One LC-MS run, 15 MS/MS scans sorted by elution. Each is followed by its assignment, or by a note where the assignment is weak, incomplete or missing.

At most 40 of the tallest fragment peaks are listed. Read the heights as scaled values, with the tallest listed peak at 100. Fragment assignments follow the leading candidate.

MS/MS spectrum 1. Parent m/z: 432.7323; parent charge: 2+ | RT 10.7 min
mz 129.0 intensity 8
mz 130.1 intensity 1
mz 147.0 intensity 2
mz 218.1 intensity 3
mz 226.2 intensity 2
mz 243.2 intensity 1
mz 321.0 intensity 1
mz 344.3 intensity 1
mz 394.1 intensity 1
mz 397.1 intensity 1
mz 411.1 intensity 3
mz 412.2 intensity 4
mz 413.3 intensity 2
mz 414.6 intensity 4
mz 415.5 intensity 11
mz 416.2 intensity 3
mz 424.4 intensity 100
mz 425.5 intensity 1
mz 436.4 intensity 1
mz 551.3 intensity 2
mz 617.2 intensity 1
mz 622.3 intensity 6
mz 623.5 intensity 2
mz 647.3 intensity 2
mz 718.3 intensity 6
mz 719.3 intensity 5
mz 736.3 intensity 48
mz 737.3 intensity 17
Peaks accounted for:
y1-H2O: 129.0
y1: 147.0
y2: 218.1
b4-H2O: 411.1
b4-NH3: 412.2
y6: 622.3
y6 M+1: 623.5
b6: 647.3
y7: 736.3
y7 M+1: 737.3
Interpretation: KNADFAAK
Chance of being right: 0.99
Share of listed intensity explained: 40%; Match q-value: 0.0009

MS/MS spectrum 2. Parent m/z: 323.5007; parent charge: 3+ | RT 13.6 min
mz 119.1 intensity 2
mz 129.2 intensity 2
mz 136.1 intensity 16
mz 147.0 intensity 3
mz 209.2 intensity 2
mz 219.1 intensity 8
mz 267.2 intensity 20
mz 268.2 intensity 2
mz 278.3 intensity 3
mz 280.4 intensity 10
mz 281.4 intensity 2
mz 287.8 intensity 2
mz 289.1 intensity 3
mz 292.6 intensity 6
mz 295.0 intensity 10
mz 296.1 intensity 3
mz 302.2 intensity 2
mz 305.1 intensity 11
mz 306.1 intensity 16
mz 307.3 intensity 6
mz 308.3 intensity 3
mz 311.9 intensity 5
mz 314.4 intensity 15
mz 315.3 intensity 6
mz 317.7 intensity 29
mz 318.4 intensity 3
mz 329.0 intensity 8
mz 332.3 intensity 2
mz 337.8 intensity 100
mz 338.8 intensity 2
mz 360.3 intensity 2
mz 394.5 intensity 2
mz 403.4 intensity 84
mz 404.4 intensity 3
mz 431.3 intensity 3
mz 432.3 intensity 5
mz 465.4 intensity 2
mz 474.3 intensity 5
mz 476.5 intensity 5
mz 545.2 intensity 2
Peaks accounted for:
imm. Y: 136.1
y1: 147.0
a2: 267.2
y5++: 280.4
b2: 295.0
prec-H2O+++: 317.7
y3: 332.3
y6++: 337.8
y7++: 403.4
y4: 431.3
Interpretation: YMDKVNAK
Chance of being right: 0.99
Share of listed intensity explained: 67%; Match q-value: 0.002

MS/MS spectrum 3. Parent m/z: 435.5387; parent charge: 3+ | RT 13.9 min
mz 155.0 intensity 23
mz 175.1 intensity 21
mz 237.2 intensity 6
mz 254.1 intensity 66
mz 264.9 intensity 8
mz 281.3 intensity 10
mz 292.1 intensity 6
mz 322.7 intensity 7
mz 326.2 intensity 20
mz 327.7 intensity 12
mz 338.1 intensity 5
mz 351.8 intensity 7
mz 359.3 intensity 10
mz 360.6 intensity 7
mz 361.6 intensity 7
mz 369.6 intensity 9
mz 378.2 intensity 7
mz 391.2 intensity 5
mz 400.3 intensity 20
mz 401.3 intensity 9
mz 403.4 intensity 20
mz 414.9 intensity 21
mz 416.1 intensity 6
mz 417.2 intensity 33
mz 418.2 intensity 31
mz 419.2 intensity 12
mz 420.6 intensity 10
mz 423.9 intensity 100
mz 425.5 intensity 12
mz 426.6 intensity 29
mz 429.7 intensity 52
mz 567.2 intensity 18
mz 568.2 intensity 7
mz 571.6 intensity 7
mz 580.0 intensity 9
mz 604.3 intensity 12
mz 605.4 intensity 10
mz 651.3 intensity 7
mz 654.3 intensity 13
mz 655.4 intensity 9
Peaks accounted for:
b2: 292.1
b5++: 326.2
y5++: 327.7
b6-H2O++: 360.6
y6++: 378.2
prec-H2O+++: 429.7
y4: 567.2
y4 M+1: 568.2
b9++: 580.0
b5: 651.3
y5: 654.3
Interpretation: YKEETSEYQK
Chance of being right: 0.99
Share of listed intensity explained: 23%; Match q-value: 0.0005

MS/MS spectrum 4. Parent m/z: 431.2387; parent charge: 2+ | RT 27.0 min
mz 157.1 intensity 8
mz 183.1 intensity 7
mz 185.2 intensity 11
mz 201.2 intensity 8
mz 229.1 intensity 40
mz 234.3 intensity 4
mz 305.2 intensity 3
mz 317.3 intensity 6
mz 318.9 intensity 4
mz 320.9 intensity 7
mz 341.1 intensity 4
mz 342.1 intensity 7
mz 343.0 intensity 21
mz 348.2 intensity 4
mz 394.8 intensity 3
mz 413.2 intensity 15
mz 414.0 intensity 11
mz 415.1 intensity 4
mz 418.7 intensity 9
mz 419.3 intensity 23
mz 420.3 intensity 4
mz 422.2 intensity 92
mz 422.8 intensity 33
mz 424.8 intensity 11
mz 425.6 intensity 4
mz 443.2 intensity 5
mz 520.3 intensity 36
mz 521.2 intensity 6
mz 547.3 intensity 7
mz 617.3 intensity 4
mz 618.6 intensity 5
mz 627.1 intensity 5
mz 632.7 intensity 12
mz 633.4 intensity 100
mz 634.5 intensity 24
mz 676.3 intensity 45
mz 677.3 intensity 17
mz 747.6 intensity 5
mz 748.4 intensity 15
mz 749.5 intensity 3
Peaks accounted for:
a2: 201.2
b2: 229.1
y2: 234.3
y6++: 317.3
b3: 342.1
y3: 348.2
y4: 419.3
y4 M+1: 420.3
prec-H2O++: 422.2
b4: 443.2
y5: 520.3
y5 M+1: 521.2
y6: 633.4
y6 M+1: 634.5
y7: 748.4
y7 M+1: 749.5
Interpretation: IDLTANSK
Chance of being right: 0.99
Share of listed intensity explained: 60%; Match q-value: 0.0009

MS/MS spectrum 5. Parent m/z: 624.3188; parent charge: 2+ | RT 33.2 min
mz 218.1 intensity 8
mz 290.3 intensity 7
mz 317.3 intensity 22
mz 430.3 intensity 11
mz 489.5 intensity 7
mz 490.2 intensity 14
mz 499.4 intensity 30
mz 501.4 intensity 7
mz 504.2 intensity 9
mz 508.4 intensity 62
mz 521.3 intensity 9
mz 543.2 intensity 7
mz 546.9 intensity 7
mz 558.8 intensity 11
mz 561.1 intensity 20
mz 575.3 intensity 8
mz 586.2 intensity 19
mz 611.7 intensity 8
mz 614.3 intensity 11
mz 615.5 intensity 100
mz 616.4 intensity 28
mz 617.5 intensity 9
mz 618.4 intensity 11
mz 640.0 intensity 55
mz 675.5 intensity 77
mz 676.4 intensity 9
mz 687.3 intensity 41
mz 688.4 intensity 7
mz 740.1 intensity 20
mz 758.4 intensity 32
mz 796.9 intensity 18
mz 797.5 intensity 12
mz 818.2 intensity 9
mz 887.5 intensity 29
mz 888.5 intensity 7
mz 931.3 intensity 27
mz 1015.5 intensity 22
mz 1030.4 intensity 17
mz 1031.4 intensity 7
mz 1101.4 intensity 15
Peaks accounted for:
y2: 218.1
y3: 317.3
y4: 430.3
b4: 490.2
y10-H2O++: 499.4
y5: 501.4
y10++: 508.4
b5-H2O: 543.2
y11++: 558.8
b5: 561.1
b6-H2O: 614.3
prec-H2O++: 615.5
y7: 687.3
y7 M+1: 688.4
y8: 758.4
b8: 818.2
y9: 887.5
y9 M+1: 888.5
b9: 931.3
y10: 1015.5
b10: 1030.4
b10 M+1: 1031.4
b11: 1101.4
Interpretation: MTQEAADAIVAK
Chance of being right: 0.99
Share of listed intensity explained: 62%; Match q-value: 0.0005

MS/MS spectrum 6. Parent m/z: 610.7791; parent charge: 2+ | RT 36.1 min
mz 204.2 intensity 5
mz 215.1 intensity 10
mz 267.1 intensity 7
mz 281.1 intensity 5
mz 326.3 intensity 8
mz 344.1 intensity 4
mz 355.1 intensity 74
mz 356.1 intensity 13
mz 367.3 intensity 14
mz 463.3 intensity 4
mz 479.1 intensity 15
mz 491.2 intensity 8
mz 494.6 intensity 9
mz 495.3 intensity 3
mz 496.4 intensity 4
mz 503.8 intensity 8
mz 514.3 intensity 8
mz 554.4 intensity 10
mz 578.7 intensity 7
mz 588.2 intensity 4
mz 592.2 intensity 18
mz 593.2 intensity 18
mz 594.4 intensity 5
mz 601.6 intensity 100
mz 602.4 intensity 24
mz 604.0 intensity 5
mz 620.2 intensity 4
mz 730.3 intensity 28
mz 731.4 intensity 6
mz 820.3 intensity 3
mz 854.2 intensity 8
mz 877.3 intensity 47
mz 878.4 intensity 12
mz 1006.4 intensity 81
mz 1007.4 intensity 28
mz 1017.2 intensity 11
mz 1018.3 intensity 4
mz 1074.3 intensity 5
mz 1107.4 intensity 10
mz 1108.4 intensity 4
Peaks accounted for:
y2: 204.2
b2: 215.1
b3: 344.1
y3: 367.3
a4: 463.3
b4: 491.2
y8-H2O++: 494.6
y8++: 503.8
y4: 514.3
y9++: 554.4
a5: 592.2
prec-H2O++: 601.6
b5: 620.2
y6: 730.3
y6 M+1: 731.4
b7: 854.2
y7: 877.3
y7 M+1: 878.4
y8: 1006.4
y8 M+1: 1007.4
b8: 1017.2
b8 M+1: 1018.3
b9: 1074.3
y9: 1107.4
y9 M+1: 1108.4
Interpretation: ITEFESM[+15.9949]YGK
Chance of being right: 0.99
Share of listed intensity explained: 69%; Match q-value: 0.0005

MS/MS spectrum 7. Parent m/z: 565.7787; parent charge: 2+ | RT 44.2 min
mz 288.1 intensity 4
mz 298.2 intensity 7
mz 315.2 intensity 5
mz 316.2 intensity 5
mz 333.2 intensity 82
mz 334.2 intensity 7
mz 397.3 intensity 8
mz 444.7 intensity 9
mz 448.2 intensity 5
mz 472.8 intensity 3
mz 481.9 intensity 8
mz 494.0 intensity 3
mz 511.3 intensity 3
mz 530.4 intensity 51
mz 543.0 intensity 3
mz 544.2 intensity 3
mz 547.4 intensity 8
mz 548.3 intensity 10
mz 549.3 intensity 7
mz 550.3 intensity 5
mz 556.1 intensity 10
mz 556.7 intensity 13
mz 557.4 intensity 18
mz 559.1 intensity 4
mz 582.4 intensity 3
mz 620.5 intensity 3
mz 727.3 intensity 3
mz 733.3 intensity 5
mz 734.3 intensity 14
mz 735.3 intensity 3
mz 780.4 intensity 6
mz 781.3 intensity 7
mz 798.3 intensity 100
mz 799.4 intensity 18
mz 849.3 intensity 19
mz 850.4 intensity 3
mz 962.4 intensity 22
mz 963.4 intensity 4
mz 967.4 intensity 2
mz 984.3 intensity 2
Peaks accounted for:
y2-H2O: 315.2
y2: 333.2
b4: 397.3
y3: 448.2
y8++: 481.9
b5: 511.3
y9++: 530.4
prec-H2O++: 556.7
y6: 734.3
y6 M+1: 735.3
b8-H2O: 780.4
b8-NH3: 781.3
b8: 798.3
b8 M+1: 799.4
y7: 849.3
y7 M+1: 850.4
y8: 962.4
y8 M+1: 963.4
b9-NH3: 967.4
b9: 984.3
Interpretation: APLDNATDWK
Chance of being right: 0.99
Share of listed intensity explained: 76%; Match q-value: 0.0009

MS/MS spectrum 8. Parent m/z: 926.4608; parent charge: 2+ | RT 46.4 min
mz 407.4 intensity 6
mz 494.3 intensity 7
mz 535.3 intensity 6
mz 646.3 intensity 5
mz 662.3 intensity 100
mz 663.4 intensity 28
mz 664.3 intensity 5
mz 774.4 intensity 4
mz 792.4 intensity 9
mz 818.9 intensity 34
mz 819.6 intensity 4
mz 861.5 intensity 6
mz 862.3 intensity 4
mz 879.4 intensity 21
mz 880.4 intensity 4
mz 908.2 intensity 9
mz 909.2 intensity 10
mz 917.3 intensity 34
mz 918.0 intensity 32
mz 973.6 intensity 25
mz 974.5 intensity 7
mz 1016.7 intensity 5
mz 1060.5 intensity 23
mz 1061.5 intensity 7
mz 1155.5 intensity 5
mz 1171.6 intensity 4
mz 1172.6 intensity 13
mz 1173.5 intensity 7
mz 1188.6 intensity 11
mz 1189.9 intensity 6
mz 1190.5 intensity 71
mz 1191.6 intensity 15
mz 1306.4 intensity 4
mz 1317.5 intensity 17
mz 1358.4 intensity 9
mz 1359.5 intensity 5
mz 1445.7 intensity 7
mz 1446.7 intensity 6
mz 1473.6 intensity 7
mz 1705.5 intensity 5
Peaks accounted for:
y3: 407.4
y4: 494.3
b5: 535.3
b6-H2O: 646.3
y6: 662.3
y6 M+1: 663.4
b7-H2O: 774.4
b7: 792.4
y15++: 818.9
b8-H2O: 861.5
b8: 879.4
b8 M+1: 880.4
prec-H2O++: 917.3
y9: 973.6
y9 M+1: 974.5
y10: 1060.5
y10 M+1: 1061.5
y11-NH3: 1171.6
b11-H2O: 1172.6
y11: 1188.6
b11: 1190.5
b11 M+1: 1191.6
y12: 1317.5
b13: 1358.4
b13 M+1: 1359.5
b14: 1445.7
b14 M+1: 1446.7
y14: 1473.6
Interpretation: SQYGVEQSPTLPASPYK
Chance of being right: 0.99
Share of listed intensity explained: 84%; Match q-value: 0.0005

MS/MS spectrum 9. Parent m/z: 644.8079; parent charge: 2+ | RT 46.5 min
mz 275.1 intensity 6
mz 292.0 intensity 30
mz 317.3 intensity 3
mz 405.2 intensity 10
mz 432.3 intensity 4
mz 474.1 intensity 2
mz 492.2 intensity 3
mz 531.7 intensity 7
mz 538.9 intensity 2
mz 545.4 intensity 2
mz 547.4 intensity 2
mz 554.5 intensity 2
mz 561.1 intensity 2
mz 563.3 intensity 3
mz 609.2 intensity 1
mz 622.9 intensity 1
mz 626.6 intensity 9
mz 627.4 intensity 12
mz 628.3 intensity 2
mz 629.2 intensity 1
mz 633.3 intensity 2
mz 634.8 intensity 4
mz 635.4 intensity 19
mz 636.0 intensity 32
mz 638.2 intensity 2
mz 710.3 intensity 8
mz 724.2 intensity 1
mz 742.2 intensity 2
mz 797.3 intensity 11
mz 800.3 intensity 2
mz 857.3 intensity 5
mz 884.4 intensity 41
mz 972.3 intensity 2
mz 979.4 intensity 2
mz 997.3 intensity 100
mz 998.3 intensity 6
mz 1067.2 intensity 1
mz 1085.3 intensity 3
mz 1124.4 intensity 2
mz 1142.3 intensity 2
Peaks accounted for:
b2-NH3: 275.1
b2: 292.0
y3: 317.3
b3: 405.2
y4: 432.3
b4-H2O: 474.1
b4: 492.2
y10++: 563.3
prec-H2O++: 636.0
y6: 710.3
b6: 742.2
y7: 797.3
b7: 857.3
y8: 884.4
b8: 972.3
y9: 997.3
y9 M+1: 998.3
b9: 1085.3
Interpretation: YQLSSYDDLGK
Chance of being right: 0.99
Share of listed intensity explained: 77%; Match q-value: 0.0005

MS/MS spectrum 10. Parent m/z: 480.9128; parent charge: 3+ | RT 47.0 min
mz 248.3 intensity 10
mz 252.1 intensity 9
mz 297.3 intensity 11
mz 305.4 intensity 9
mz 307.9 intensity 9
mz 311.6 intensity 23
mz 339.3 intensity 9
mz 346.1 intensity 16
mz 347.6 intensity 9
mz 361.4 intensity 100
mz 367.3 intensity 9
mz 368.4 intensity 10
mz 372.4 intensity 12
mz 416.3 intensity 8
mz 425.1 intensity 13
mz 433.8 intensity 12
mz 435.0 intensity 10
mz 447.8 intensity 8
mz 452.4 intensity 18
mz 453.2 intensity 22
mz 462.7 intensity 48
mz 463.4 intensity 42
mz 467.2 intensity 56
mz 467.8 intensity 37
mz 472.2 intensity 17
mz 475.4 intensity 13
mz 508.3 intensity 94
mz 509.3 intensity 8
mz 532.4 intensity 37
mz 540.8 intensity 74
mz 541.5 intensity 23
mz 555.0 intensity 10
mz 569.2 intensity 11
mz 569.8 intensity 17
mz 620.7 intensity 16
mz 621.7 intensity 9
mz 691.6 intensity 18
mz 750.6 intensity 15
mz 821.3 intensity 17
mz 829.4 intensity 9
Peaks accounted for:
b4: 339.3
y3: 361.4
y13+++: 452.4
prec-H2O+++: 475.4
y4: 508.3
y4 M+1: 509.3
b11++: 540.8
b8: 691.6
y6: 750.6
Interpretation: SHGGPAAIEIFGER
Chance of being right: 0.98
Share of listed intensity explained: 39%; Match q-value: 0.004

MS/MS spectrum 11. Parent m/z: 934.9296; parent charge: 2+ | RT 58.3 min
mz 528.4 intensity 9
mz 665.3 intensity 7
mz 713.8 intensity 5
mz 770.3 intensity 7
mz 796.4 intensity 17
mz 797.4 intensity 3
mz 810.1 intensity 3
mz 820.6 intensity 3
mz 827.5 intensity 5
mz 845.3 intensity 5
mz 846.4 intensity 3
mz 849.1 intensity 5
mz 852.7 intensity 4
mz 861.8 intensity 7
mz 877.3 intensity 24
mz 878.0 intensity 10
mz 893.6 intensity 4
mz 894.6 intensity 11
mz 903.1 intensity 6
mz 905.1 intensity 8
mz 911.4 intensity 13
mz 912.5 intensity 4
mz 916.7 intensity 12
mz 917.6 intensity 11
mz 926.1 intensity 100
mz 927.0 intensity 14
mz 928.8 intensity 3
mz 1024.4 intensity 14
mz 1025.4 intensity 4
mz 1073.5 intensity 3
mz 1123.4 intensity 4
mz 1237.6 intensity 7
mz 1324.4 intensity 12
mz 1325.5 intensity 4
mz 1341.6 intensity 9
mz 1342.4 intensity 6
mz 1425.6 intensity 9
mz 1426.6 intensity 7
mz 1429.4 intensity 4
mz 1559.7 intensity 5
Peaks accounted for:
y4: 528.4
y5: 665.3
y6: 796.4
y6 M+1: 797.4
y14++: 820.6
b9-H2O: 827.5
b9: 845.3
y15++: 849.1
y16++: 877.3
y7: 911.4
y7 M+1: 912.5
prec-H2O++: 926.1
y8: 1024.4
y8 M+1: 1025.4
b11: 1073.5
y9: 1123.4
y10: 1237.6
y11: 1324.4
y11 M+1: 1325.5
b13: 1341.6
b13 M+1: 1342.4
y12: 1425.6
y12 M+1: 1426.6
b15: 1559.7
Interpretation: DGGTLTSNVIDMHSMYK
Chance of being right: 0.99
Share of listed intensity explained: 71%; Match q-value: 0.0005

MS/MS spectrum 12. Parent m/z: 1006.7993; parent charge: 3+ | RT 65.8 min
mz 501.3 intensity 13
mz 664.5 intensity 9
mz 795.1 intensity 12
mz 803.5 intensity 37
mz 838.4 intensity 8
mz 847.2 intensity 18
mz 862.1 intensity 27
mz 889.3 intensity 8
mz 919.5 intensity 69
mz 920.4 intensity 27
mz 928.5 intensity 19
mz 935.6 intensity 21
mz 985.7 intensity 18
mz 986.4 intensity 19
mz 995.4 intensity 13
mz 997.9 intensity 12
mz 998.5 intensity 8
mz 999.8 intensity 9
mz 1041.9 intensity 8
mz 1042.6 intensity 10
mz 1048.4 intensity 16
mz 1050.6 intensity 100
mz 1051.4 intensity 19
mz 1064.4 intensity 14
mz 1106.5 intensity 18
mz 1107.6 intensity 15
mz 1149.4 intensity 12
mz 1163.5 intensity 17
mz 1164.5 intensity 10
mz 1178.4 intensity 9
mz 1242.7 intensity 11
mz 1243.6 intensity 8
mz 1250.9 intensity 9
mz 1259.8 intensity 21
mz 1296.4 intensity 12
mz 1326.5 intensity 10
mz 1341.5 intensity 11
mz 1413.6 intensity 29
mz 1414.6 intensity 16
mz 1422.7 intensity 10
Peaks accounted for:
y3: 501.3
y4: 664.5
b15++: 803.5
b16++: 847.2
y14++: 862.1
y7: 919.5
y7 M+1: 920.4
b17++: 928.5
y15++: 935.6
b18++: 986.4
y16++: 999.8
y8: 1048.4
b19++: 1050.6
y18++: 1106.5
b11: 1149.4
y9: 1163.5
y9 M+1: 1164.5
b22++ or y20++: 1178.4
b23++: 1259.8
b12: 1296.4
y10: 1326.5
b24++: 1341.5
y11: 1413.6
y11 M+1: 1414.6
b25++: 1422.7
Interpretation: KAYNDASGNVEFPVISYDEPGTYYYR
Chance of being right: 0.99
Share of listed intensity explained: 76%; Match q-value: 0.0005

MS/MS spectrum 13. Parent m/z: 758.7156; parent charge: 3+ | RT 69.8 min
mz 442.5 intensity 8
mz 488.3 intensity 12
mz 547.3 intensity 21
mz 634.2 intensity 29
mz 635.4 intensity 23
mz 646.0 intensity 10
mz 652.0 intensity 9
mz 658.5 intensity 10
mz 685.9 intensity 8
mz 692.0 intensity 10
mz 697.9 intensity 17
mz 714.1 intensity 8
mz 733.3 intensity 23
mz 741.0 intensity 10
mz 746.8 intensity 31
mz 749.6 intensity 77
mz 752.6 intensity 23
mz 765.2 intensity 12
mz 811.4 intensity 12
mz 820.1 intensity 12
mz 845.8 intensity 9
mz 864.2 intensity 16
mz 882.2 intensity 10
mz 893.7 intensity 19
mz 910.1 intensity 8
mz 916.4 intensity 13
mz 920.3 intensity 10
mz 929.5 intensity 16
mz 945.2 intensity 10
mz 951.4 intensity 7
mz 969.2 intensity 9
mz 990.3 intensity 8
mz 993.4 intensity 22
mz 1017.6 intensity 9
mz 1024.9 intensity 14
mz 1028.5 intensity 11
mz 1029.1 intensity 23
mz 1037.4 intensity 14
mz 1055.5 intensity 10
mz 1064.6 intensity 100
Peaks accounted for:
y5: 488.3
b12++: 646.0
y12++: 685.9
b14++: 746.8
y16++: 910.1
b17++: 929.5
b18++: 993.4
b20++: 1064.6
Interpretation: AEIAAIFTSEKEDSFFAQAAK
Chance of being right: 0.99
Share of listed intensity explained: 29%; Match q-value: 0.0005

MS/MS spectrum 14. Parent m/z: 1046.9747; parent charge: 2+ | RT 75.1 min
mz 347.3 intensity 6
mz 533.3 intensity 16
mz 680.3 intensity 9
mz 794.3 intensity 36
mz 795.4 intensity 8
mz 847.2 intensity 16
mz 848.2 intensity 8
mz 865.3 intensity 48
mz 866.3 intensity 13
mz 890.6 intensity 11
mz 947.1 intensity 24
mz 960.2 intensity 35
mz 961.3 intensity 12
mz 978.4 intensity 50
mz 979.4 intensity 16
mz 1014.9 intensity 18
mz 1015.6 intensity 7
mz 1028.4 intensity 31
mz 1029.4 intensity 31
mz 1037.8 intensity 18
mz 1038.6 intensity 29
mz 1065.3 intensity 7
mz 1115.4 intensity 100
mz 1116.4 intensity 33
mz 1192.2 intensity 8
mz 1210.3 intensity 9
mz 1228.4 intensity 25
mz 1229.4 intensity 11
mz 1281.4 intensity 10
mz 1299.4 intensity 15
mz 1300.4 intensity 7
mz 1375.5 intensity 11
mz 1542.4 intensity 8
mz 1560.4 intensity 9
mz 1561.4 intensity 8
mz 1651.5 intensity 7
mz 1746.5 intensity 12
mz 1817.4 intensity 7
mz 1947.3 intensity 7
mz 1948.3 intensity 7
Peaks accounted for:
y3: 347.3
y4: 533.3
y5: 680.3
y6: 794.3
y6 M+1: 795.4
b7-H2O or y7-H2O: 847.2
y7 or b7: 865.3
y14++: 890.6
y15++: 947.1
b8-H2O: 960.2
b8: 978.4
b8 M+1: 979.4
y8: 1028.4
prec-H2O++: 1037.8
b9: 1065.3
y9: 1115.4
y9 M+1: 1116.4
b10-H2O or y10-H2O: 1210.3
y10 or b10: 1228.4
b11-H2O: 1281.4
b11: 1299.4
b11 M+1: 1300.4
y11: 1375.5
b13-H2O: 1542.4
b13: 1560.4
b13 M+1: 1561.4
y13: 1651.5
b14: 1746.5
b15: 1817.4
Interpretation: EALQEM[+15.9949]FISYANM[+15.9949]WAEK
Chance of being right: 0.99
Share of listed intensity explained: 79%; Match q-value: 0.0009

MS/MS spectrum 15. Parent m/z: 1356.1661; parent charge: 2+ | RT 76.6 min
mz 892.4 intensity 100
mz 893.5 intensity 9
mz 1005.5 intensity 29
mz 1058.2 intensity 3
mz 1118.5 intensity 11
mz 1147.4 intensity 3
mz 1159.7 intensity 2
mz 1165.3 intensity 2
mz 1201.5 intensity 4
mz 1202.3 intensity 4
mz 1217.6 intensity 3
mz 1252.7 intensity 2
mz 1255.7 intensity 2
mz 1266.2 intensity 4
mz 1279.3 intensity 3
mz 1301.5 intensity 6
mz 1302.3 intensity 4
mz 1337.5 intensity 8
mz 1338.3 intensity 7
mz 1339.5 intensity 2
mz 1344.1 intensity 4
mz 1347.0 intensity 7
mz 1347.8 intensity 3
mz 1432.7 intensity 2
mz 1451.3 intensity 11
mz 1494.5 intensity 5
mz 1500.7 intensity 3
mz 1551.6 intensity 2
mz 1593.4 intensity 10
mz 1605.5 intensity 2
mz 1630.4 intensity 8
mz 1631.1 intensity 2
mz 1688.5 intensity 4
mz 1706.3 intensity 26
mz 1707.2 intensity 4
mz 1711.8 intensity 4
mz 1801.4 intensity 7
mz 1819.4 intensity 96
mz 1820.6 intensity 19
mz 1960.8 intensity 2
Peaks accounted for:
y8: 892.4
y8 M+1: 893.5
y9: 1005.5
y10: 1118.5
y11: 1217.6
b10: 1279.3
prec-H2O++: 1347.0
y13: 1432.7
b12: 1494.5
b13: 1593.4
b15: 1819.4
b15 M+1: 1820.6
Interpretation: VDMDYLYTDYSQVIIPEGFLTTK
Chance of being right: 0.60

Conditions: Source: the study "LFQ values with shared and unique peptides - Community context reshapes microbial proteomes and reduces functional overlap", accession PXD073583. Sample conditions: medium: YCFA medium. The digestion used trypsin. How were the ions fragmented? By CID. Fragment masses are of low resolution, good to about 0.5 m/z.